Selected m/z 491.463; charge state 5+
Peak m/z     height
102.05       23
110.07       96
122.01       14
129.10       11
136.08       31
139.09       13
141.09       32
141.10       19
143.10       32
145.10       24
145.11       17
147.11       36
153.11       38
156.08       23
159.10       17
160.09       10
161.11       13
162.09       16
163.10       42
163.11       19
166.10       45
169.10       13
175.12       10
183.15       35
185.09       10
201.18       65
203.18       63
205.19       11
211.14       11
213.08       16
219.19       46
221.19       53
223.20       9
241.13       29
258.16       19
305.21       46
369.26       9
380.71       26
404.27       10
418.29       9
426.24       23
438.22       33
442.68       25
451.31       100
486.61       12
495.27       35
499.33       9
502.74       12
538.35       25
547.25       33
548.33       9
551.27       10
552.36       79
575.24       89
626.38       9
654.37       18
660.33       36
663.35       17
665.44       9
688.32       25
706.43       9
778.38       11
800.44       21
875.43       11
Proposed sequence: TRPAC[Methylthio]LPDK[iTRAQ8plex]DDEPITK[iTRAQ8plex] 0.90
Modified residues: methylthio (MMTS) blocking on C5, an iTRAQ 8-plex tag on K9 and an iTRAQ 8-plex tag on K16; Molecular formula: C91[13C]14H177N27[15N]2O33S2; Share of listed intensity explained: 31%; Protein: Transmembrane protease serine 9 (Tmprss9, A0A0V0Y9R9); Position in protein: 160-175
Peak identities:
* 451.31 = y1
* 552.36 = y2
* 665.44 = y3
* 258.16 = b2
* 426.24 = b4
* 575.24 = b5
* 688.32 = b6
* 495.27 = y6-NH3^2
* 241.13 = b2-NH3
* 547.25 = a5
* 660.33 = a6
* 663.35 = int. DK[iTRAQ8plex]D
* 778.38 = int. DK[iTRAQ8plex]DD
* 102.05 = imm E

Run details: Taxonomy: Trichinella pseudospiralis. Conditions of this sample: material: excretory-secretory products of muscle larvae; time: muscle larva stage; isolates mixed: USA, Australia, Russia (2 channels each). Enzymatic digestion was performed using trypsin. Spectrometer: Q Exactive.